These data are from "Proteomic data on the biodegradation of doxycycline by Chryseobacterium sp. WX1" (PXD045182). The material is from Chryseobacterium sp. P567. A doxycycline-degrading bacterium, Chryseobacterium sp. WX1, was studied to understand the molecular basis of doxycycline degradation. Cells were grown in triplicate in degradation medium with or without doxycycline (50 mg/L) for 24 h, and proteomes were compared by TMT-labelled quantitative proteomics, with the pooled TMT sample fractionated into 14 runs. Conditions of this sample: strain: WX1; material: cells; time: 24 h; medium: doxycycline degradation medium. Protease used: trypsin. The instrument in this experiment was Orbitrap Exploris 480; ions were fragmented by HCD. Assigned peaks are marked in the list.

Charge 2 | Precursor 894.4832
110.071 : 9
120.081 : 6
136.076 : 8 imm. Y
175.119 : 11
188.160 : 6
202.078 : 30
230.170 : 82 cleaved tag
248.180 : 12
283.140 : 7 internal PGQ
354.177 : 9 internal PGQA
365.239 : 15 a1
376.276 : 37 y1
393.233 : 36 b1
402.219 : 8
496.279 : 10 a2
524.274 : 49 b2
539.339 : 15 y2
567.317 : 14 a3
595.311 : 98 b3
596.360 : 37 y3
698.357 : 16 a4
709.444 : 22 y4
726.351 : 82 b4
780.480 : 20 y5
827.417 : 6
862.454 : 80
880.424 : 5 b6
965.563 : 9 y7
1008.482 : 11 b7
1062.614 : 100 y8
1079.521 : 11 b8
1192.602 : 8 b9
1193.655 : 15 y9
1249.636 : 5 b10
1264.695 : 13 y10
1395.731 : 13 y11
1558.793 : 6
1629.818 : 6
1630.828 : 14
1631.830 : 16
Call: (+229.16)-YMAMPGQALGYK(+229.16)
Chance of being right: 99%
PTMs: a TMT 6/10/11-plex tag on the N-terminus and a TMT 6/10/11-plex tag on K12 | Chemical formula: C76[13C]8H132N16[15N]2O20S2 | Mass error: +0.1 ppm | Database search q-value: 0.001 | Precursor neutral mass: 1786.952 Da | Order taken from the database: none